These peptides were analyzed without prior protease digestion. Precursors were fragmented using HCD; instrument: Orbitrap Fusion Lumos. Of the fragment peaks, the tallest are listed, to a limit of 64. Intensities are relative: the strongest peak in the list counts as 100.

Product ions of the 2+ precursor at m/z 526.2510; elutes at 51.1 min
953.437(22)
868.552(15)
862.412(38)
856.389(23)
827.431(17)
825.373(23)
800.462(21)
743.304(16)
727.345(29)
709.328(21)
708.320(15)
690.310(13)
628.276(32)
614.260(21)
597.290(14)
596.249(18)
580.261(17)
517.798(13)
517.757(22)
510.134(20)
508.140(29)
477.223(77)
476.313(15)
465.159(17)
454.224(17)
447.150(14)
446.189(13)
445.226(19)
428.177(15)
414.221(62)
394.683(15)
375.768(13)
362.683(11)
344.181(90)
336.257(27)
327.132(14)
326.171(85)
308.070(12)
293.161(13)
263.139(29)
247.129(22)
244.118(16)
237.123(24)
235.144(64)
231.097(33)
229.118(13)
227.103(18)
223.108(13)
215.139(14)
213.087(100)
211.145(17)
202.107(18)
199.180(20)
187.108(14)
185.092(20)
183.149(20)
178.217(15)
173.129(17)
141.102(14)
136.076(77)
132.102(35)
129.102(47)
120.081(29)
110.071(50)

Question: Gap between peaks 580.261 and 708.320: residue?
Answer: Subtraction gives 128.059, which matches the residue mass of glutamine (Q) (128.059).

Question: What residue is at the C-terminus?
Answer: Leucine or isoleucine, written L/I.

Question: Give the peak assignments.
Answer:
ion	m/z
y1	132.102
immonium Y	136.076
y2-H2O	229.118
a2	235.144
y2	247.129
b2	263.139
y3-H2O	326.171
y3	344.181
int. SQPD	428.177
int. TESQ	446.189
b5	580.261
b6-H2O	690.310
b6	708.320

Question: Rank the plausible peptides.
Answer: YVTESQPDL
Est. probability: 99%